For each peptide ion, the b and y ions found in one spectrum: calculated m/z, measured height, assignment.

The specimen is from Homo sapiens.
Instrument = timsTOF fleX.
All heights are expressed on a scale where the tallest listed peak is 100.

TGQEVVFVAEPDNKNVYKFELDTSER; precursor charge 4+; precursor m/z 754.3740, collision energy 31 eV
• 360.680 90 y6++
• 416.178 50 b4
• 515.246 40 b5
• 562.783 24 y9++
• 607.268 19 y5
• 614.314 21 b6
• 720.352 45 y6
• 750.870 100 y12++
• 761.383 52 b7
• 849.395 46 y7
• 931.488 36 b9
• 996.463 50 y8
• 1042.500 62 y17++
• 1078.019 85 y18++
• 1127.553 34 y19++
• 1201.087 54 y20++

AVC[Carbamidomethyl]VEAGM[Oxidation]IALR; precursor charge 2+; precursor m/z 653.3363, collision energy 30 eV
• 331.143 84 b3
• 430.212 88 b4
• 472.324 24 y4
• 559.254 47 b5
• 619.360 100 y5
• 676.381 48 y6
• 687.313 56 b7
• 747.418 43 y7
• 876.461 39 y8
• 947.432 41 b9
• 975.529 43 y9
• 1135.560 59 y10

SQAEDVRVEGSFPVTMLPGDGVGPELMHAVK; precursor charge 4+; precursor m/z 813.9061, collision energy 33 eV
• 579.773 7 b11++
• 585.318 41 y5
• 653.307 59 b12++
• 701.833 40 b13++
• 703.858 100 y14++
• 760.401 38 y15++
• 801.892 64 b15++
• 876.445 55 y17++
• 924.497 44 y8
• 925.979 44 y18++
• 974.505 43 y19++
• 981.519 38 y9
• 1071.506 47 b10
• 1158.539 30 b11
• 1234.122 36 y24++
• 1305.607 56 b12
• 1406.710 25 y14

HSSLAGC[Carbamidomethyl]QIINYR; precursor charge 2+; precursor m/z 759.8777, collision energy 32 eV
• 338.182 76 y2
• 425.214 100 b4
• 496.251 84 b5
• 565.309 37 y4
• 713.304 97 b7
• 841.362 16 b8
• 954.446 76 b9
• 1023.504 52 y8
• 1067.530 69 b10
• 1094.541 31 y9
• 1207.625 16 y10
• 1294.657 29 y11

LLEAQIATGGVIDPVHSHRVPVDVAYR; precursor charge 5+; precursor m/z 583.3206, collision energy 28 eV
• 356.218 52 b3
• 508.288 31 y4
• 555.314 56 b5
• 606.336 90 y10++
• 649.852 42 y11++
• 668.398 27 b6
• 739.435 34 b7
• 767.916 73 y13++
• 816.442 52 y14++
• 819.436 100 y7
• 873.955 55 y15++
• 918.504 64 y8
• 930.497 62 y16++
• 1037.053 12 y19++

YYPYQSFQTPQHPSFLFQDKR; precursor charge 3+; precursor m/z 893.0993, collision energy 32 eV
• 715.309 60 b5
• 802.341 72 b6
• 864.944 65 y14++
• 938.479 82 y15++
• 949.409 26 b7
• 1077.468 68 b8
• 1137.605 69 y9
• 1176.082 62 y19++
• 1178.515 100 b9
• 1274.664 26 y10

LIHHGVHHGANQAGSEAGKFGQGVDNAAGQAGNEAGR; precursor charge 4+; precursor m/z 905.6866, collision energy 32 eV
• 603.284 53 y6
• 657.383 73 b6
• 674.322 11 y7
• 686.853 55 b13++
• 794.442 42 b7
• 802.380 36 y8
• 859.402 24 y9
• 930.439 100 y10
• 1001.476 43 y11
• 1253.110 23 b25++
• 1514.694 9 y16

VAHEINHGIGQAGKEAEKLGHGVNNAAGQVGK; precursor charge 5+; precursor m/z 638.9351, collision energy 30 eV
• 303.203 38 y3
• 429.714 70 b8++
• 429.725 100 y9++
• 437.214 27 b4
• 486.257 98 b9++
• 488.283 19 y5
• 514.767 48 b10++
• 550.298 68 b5
• 559.320 79 y6
• 576.299 53 y12++
• 604.810 53 y13++
• 630.357 50 y7
• 661.352 74 y14++
• 664.341 71 b6
• 744.400 44 y8
• 801.400 77 b7
• 825.440 53 y17++
• 858.422 18 b8
• 858.443 51 y9
• 889.961 62 y18++
• 971.506 59 b9
• 1014.533 49 y11

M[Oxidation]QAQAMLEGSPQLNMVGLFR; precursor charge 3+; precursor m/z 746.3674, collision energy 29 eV
• 322.187 36 y2
• 435.271 43 y3
• 475.197 87 b4
• 475.268 60 y8++
• 492.293 47 y4
• 546.234 33 b5
• 587.824 100 y10++
• 591.361 27 y5
• 631.340 76 y11++
• 659.850 56 y12++
• 677.275 44 b6
• 722.402 21 y6
• 724.372 78 y13++
• 790.359 27 b7
• 836.445 51 y7
• 919.401 24 b8
• 949.529 52 y8
• 976.423 52 b9
• 1063.455 70 b10
• 1077.587 35 y9
• 1174.640 50 y10
• 1261.672 9 y11
• 1318.694 50 y12

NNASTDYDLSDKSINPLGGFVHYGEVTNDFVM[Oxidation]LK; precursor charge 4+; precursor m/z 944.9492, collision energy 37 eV
• 387.162 71 b4
• 407.232 61 y3
• 492.247 100 y8++
• 706.302 55 b13++
• 762.844 68 b14++
• 882.439 40 y7
• 907.943 38 y15++
• 983.487 46 y8
• 1021.506 44 y18++
• 1070.033 54 y19++
• 1081.443 61 b10
• 1127.054 53 y20++
• 1173.553 33 b22++
• 1183.596 58 y21++
• 1431.682 18 y12